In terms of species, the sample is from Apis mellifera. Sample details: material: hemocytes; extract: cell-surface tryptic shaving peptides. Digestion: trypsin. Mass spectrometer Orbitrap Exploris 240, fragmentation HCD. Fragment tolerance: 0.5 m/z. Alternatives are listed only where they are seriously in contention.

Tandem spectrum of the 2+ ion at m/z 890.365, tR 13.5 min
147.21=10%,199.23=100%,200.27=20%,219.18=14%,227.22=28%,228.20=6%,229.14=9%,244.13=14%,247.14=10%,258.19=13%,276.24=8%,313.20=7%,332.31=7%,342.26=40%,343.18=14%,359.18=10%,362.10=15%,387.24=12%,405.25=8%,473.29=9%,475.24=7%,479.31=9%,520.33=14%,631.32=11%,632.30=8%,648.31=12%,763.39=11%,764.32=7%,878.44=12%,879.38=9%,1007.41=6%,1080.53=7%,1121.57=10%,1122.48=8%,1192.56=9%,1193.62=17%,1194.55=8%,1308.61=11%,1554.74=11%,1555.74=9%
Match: IIDMDANEDDQDEEK, very strong
Mods: none | Formula: C70H110N18O34S | Monoisotopic mass: 1778.7153 Da | Cleavages seen: 13 of 14 | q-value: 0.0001 | Observed mass: 1778.715 Da
Assignments: 147.21: y1, 199.23: a2, 227.22: b2, 258.19: y2-H2O, 276.24: y2, 342.26: b3, 387.24: y3-H2O, 405.25: y3, 473.29: b4, 520.33: y4, 631.32: y5-NH3 or a6, 648.31: y5, 763.39: y6, 764.32: y6 iso1, 878.44: y7, 1007.41: y8, 1121.57: y9, 1122.48: y9 iso1, 1192.56: y10